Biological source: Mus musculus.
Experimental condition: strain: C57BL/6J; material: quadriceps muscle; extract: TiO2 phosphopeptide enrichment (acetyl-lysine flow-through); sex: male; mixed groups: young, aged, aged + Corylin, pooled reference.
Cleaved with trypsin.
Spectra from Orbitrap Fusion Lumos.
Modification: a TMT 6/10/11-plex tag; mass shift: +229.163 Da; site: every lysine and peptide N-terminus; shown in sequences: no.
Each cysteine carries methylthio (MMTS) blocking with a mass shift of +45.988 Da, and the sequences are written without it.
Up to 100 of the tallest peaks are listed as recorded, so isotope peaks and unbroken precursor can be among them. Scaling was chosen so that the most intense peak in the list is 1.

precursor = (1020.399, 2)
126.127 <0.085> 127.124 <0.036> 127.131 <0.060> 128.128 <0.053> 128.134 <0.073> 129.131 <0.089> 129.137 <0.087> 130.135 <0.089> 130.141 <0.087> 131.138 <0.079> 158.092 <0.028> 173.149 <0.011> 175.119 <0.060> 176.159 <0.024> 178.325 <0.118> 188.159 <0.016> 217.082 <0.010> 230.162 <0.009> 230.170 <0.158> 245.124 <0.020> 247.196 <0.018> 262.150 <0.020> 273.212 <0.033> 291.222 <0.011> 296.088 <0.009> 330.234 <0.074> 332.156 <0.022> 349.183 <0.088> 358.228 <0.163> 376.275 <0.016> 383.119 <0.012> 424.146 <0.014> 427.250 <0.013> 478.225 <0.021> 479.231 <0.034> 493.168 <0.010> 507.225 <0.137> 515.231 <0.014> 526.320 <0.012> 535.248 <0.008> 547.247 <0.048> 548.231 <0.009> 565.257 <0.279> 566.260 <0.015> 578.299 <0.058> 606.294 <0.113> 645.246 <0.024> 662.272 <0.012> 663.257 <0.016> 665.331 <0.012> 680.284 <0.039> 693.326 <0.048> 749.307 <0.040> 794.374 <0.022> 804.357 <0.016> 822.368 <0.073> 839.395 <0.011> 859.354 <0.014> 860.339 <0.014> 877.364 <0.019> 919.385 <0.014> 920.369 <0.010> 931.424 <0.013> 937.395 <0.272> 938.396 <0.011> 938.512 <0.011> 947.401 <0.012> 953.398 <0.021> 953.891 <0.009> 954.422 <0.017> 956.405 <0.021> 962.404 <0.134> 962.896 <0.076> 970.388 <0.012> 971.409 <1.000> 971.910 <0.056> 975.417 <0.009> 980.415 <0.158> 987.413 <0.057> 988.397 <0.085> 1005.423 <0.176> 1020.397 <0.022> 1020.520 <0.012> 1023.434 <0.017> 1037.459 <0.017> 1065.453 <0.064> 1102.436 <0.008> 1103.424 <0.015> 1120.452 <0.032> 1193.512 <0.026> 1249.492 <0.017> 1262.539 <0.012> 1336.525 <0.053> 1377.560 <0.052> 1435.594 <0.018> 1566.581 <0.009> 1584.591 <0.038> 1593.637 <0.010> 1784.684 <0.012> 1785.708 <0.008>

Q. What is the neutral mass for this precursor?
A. 2038.783 Da = 2 × (m/z − 1.00728).

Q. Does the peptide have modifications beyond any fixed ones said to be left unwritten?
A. Yes. What should be reported: phosphorylation on S9.

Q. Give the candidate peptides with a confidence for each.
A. QCVSEDQQS(+79.97)DSESSR, probability 99%

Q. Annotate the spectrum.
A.
  126.127 reporter ion
  127.124 reporter ion
  127.131 reporter ion
  128.128 reporter ion
  128.134 reporter ion
  129.131 reporter ion
  129.137 reporter ion
  130.135 reporter ion
  130.141 reporter ion
  131.138 reporter ion
  158.092 y1-NH3
  175.119 y1
  217.082 internal SE
  230.170 cleaved tag
  245.124 y2-NH3
  262.150 y2
  330.234 a1
  332.156 y3-NH3
  349.183 y3
  358.228 b1
  424.146 y7²⁺
  478.225 y4
  479.231 a2
  507.225 b2
  547.247 y5-H2O
  548.231 y5-NH3
  565.257 y5
  566.260 y5 M+1
  578.299 a3
  606.294 b3
  662.272 y6-H2O
  663.257 y6-NH3
  665.331 a4
  680.284 y6
  693.326 b4
  749.307 y7-H3PO4
  794.374 a5
  804.357 b5-H2O
  822.368 b5
  877.364 y8-H3PO4
  919.385 b6-H2O
  920.369 b6-NH3
  937.395 b6
  938.396 b6 M+1
  971.409 parent-H3PO4²⁺
  971.910 parent-H3PO4²⁺ M+1
  1005.423 y9-H3PO4
  1020.397 parent²⁺
  1037.459 a7
  1065.453 b7
  1120.452 y10-H3PO4
  1193.512 b8
  1249.492 y11-H3PO4
  1262.539 b9-H3PO4
  1336.525 y12-H3PO4
  1377.560 b10-H3PO4
  1435.594 y13-H3PO4
  1584.591 y14-H3PO4
  1593.637 b12-H3PO4

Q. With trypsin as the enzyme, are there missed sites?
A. None.

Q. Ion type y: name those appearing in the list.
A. y1, y2, y3, y4, y5, y6 and y7.

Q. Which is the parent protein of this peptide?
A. T-complex protein 11-like protein 2 (Tcp11l2, Q8K1H7), residues 8 to 22.

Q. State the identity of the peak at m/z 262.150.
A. The identity of the m/z 262.150 peak is y2: the last 2 residues (SR), charge 1+.